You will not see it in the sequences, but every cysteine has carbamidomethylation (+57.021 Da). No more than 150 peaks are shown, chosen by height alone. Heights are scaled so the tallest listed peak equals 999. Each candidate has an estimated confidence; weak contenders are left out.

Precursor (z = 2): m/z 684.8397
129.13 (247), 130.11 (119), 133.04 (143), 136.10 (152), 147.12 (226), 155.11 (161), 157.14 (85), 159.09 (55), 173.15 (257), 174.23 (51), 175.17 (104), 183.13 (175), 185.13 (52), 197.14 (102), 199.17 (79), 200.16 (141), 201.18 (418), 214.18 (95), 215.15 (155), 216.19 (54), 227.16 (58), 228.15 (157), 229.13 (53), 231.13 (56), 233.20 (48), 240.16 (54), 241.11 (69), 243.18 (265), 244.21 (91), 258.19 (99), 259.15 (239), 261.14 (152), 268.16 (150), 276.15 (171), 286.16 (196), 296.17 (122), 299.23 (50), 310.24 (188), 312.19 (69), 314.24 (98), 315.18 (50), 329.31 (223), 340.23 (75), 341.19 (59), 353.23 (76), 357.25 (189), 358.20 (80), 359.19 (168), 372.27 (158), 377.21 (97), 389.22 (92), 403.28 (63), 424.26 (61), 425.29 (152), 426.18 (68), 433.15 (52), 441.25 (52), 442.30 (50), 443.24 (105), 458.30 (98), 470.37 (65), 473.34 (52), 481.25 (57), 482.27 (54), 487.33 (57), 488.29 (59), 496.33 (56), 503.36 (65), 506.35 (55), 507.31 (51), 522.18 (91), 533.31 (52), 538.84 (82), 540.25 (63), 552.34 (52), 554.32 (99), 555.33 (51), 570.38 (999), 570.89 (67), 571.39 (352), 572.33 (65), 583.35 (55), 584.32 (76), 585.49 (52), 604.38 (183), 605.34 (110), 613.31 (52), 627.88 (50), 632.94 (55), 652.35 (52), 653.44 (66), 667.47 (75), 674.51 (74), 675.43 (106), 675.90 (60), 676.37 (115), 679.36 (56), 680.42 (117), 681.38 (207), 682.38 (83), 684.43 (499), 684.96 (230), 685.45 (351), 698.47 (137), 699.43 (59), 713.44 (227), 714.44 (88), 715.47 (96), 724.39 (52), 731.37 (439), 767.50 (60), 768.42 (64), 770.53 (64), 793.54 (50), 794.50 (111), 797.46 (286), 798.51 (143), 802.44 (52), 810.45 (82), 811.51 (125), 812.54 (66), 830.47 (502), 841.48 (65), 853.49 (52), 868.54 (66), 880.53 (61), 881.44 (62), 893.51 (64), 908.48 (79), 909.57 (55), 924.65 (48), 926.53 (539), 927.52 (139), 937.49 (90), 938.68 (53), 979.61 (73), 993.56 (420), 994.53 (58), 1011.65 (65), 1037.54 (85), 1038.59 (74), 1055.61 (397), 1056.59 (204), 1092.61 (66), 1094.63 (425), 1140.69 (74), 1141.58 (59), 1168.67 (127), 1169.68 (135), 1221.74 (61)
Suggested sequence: EALEEVQPYYK
Reliability: 0.99
PTMs: none; Theoretical neutral mass: 1367.6609 Da; Explained intensity: 33%; Backbone bonds with an ion: 9 of 10; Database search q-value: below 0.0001; Organism: Nitrosopumilus maritimus; Order not shown by the fragments: E1-A2
Peak assignments: 129.13: y1-H2O+, 136.10: imm(Y), 147.12: y1+, 173.15: a2+, 183.13: b2-H2O+, 201.18: b2+, 286.16: a3+, 296.17: b3-H2O+, 310.24: y2+, 314.24: b3+, 425.29: b4-H2O+, 443.24: b4+, 473.34: y3+, 552.34: y4-H2O+, 554.32: b5-H2O+, 570.38: y4+, 572.33: b5+, 653.44: b6-H2O+, 681.38: y5-NH3+, 682.38: y5-NH3+ iso1, 698.47: y5+, 699.43: y5+ iso1, 797.46: y6+, 798.51: y6+ iso1, 868.54: a8+, 908.48: y7-H2O+, 926.53: y7+, 927.52: y7+ iso1, 1037.54: y8-H2O+, 1055.61: y8+, 1056.59: y8+ iso1, 1168.67: y9+, 1221.74: y10-H2O+

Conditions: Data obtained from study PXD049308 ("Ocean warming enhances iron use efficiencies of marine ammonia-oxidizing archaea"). The sample analysed here came from Nitrosopumilus maritimus SCM1. The sample: strain: SCM1; material: whole cells; medium: trace metal clean medium with 1 mM ammonia. Digestion: trypsin. These spectra were measured on Orbitrap Fusion. Fragment tolerance: 0.5 m/z.